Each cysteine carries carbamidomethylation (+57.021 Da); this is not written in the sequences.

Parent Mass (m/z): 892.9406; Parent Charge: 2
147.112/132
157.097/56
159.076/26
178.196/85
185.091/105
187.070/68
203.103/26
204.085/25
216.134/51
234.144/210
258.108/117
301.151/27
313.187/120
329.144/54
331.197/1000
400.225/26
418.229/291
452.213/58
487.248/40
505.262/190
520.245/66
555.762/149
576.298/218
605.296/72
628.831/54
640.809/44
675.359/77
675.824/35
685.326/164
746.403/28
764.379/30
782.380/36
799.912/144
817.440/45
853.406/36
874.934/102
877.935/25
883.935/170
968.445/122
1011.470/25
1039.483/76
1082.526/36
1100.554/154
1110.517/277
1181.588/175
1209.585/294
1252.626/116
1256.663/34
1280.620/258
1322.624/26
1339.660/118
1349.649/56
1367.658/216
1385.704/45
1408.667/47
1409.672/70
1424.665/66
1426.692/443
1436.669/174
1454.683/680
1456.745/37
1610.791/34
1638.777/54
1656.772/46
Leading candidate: GEAAAERPGEAAVASSPSK
Estimated confidence: confident
Lower-ranked matches: none in contention
Mods: none
Monoisotopic mass: 1783.8701 Da
Precursor mass error: -1.9 ppm
Matched intensity: 91%
Cleavages seen: 16 of 18
Observed mass: 1783.867 Da
Residues the ladder does not order: G1-E2, G9-E10
Assignments: y1 at 147.112, SP-CO internal at 157.097, a2 at 159.076, SP internal at 185.091, b2 at 187.070, y2-H2O at 216.134, y2 at 234.144, b3 at 258.108, a4 at 301.151, y3-H2O at 313.187, b4 at 329.144, y3 at 331.197, y4-H2O at 400.225, y4 at 418.229, y5-H2O at 487.248, y5 at 505.262, b11++ at 520.245, b12++ at 555.762, y6 at 576.298, b13++ at 605.296, y13++ at 628.831, b14++ at 640.809, y7 at 675.359, b15-NH3++ at 675.824, b7 at 685.326, y8 at 746.403, y16++ at 764.379, b8 at 782.380, y17++ at 799.912, y9 at 817.440, p-H2O++ at 883.935, b10 at 968.445, b11 at 1039.483, a12 at 1082.526, y12 at 1100.554, b12 at 1110.517, a13 at 1181.588, b13 at 1209.585, a14 at 1252.626, y13 at 1256.663, b14 at 1280.620, a15 at 1339.660, b15-H2O at 1349.649, b15 at 1367.658, y14 at 1385.704, a16 at 1426.692, b16-H2O at 1436.669, b16 at 1454.683, y15 at 1456.745, b18 at 1638.777

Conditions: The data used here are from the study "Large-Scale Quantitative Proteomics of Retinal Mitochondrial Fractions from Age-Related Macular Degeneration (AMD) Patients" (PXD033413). Taxonomy: Homo sapiens. Experimental condition: material: retinal pigment epithelium, organelle-enriched fraction; clinical group: early AMD (Minnesota Grading System stage 2). The digestion used trypsin. The instrument in this experiment was Orbitrap Fusion Lumos.